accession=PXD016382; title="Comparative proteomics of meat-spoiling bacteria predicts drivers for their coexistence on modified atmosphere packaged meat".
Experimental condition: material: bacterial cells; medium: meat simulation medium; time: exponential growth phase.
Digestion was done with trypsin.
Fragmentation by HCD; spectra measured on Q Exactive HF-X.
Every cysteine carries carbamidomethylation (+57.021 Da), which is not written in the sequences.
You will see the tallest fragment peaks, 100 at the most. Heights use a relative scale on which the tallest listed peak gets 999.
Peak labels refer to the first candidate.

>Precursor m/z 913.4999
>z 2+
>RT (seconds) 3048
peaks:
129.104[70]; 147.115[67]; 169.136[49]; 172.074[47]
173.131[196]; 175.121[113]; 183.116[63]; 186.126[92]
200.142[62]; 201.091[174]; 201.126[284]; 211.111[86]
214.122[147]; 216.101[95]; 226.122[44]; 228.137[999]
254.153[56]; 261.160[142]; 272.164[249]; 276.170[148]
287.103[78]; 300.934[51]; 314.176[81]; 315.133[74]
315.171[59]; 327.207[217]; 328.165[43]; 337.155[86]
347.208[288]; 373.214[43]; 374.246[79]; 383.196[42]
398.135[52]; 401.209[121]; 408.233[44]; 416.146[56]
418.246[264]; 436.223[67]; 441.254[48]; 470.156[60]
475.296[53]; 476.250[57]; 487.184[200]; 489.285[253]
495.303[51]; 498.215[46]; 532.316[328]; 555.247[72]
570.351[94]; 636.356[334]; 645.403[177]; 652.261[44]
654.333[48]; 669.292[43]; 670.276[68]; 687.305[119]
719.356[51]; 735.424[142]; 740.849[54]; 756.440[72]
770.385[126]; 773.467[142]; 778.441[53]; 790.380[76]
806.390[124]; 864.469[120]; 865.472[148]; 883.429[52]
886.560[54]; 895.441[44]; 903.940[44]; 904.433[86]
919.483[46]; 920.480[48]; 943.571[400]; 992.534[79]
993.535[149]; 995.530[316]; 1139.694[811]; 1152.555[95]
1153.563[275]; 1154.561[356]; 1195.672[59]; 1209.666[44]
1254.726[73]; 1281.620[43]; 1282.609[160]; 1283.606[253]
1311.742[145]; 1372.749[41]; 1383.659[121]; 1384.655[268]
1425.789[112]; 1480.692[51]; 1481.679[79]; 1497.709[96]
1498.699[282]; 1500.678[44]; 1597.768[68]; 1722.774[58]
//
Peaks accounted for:
- y(1)-H2O, 129.10
- y(1), 147.12
- a(2), 173.13
- b(2)-H2O, 183.12
- b(2), 201.13
- b(3)-H2O, 254.15
- y(2), 261.16
- b(3), 272.16
- int. NGD, 287.10
- int. LAE, 314.18
- int. AEN, 315.13
- a(4), 373.21
- y(3), 374.25
- b(4)-H2O, 383.20
- b(4), 401.21
- int. ENGD, 416.15
- y(4), 475.30
- int. PVGLQ, 495.30
- y(5), 532.32
- b(6)-NH3, 555.25
- y(11)(2+), 570.35
- y(6), 645.40
- b(7)-H2O, 669.29
- b(7)-NH3, 670.28
- b(7), 687.31
- y(7)-NH3, 756.44
- y(7), 773.47
- b(9), 883.43
- y(9), 943.57
- y(11), 1139.69
- y(12), 1254.73
- y(13), 1311.74
- y(14), 1425.79
Candidate: SLAENGDPVGLQIGTLNK - confident, 99%
Modified residues: none
Elemental formula: C78H132N22O28
Monoisotopic mass: 1824.9581 Da
Precursor mass error: +14.8 ppm
Cleavages seen: 14 of 17
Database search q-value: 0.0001
Source protein: GTP cyclohydrolase 1 type 2 homolog (RAK27_04765, A0AAW9JWE0)
Organism: Carnobacterium maltaromaticum
Order taken from the database: S1-L2, P8-V9, G10-L11
Probably mixed in: INVNTECQEVFAAATR [z=2] - y(1) 175.12, b(2) 228.14, y(2) 276.17, b(3) 327.21, y(3) 347.21, y(4) 418.25, b(4) 441.25, y(5) 489.29, y(6) 636.36, y(7) 735.42, y(8) 864.47, y(9) 992.53